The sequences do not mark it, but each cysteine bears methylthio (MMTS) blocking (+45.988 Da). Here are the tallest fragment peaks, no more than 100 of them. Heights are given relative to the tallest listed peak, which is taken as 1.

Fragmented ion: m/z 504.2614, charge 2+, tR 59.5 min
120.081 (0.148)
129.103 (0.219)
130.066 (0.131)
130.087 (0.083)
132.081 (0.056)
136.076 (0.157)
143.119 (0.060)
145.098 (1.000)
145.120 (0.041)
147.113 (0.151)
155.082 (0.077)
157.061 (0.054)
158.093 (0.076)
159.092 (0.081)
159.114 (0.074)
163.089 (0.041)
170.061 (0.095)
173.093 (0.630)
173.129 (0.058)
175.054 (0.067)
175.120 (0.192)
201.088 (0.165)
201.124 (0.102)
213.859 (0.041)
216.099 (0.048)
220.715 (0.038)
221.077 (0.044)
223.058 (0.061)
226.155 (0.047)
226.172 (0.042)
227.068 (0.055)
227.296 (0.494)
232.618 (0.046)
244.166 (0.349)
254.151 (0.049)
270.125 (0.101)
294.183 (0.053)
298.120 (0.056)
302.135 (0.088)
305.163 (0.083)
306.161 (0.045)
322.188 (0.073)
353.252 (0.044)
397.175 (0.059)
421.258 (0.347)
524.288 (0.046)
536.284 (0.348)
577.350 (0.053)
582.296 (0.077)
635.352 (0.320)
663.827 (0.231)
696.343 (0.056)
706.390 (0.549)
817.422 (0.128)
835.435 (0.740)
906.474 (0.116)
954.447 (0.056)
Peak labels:
  175.120 y1 +R
  322.188 y2 +F
  421.258 y3 +V
  536.284 y4 +D
  635.352 y5 +V
  706.390 y6 +A
  835.435 y7 +E
  906.474 y8 +A
  173.093 b2 +TA
  302.135 b3 +E
  158.093 y1-NH3
  305.163 y2-NH3
  817.422 y7-H2O
  155.082 b2-H2O
  145.098 a2
  201.088 internal AE
  120.081 immonium F
Candidate: TAEAVDVFR (confidence 99%)
Mods: none
Neutral mass: 1006.508 Da

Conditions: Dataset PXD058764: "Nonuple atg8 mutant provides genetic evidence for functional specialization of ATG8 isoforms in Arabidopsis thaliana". Organism: Arabidopsis thaliana. Cleaved with trypsin. The measurements used Orbitrap Exploris 480 as the mass spectrometer and HCD for fragmentation.